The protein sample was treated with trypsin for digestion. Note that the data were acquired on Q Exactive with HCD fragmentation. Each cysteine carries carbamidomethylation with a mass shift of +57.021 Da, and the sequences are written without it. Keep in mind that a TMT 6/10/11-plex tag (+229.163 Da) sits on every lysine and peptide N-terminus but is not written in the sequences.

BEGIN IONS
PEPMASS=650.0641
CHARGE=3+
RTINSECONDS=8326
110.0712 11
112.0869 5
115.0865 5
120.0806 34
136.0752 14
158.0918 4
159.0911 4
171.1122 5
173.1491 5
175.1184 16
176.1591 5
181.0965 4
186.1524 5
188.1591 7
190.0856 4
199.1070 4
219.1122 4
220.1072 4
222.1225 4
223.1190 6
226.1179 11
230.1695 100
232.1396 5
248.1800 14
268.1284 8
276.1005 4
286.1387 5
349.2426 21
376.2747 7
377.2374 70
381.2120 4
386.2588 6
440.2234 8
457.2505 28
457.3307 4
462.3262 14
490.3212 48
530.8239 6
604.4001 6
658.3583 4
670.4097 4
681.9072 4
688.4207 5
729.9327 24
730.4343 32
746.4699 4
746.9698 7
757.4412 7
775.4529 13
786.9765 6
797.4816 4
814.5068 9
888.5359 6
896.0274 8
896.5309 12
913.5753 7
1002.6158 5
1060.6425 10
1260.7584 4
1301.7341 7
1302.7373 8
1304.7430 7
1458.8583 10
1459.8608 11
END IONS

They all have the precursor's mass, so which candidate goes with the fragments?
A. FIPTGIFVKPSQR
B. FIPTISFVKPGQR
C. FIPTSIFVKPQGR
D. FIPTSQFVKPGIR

Which one? C, FIPTSIFVKPQGR.

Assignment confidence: 0.99
What each peak is: {"112.0869": "imm(R-NH3)", "120.0806": "imm(F)", "158.0918": "y(1)-NH3", "171.1122": "PT-CO internal", "175.1184": "y(1)", "181.0965": "PT-H2O internal", "199.1070": "PT internal", "226.1179": "PQ internal", "230.1695": "tag ion", "232.1396": "y(2)", "268.1284": "PTS-H2O internal", "286.1387": "PTS internal", "349.2426": "a(1)", "377.2374": "b(1)", "440.2234": "y(4)-NH3", "457.2505": "y(4)", "457.3307": "VK internal", "462.3262": "a(2)", "490.3212": "b(2)", "530.8239": "y(7)^2", "604.4001": "FVK internal", "670.4097": "b(4)-H2O", "688.4207": "b(4)", "729.9327": "y(11)^2", "730.4343": "y(11)^2 isotope", "746.4699": "b(9)^2", "757.4412": "b(5)-H2O", "775.4529": "b(5)", "797.4816": "y(5)-NH3", "814.5068": "y(5)", "888.5359": "b(6)", "913.5753": "y(6)", "1060.6425": "y(7)", "1260.7584": "y(9)", "1458.8583": "y(11)", "1459.8608": "y(11) isotope"}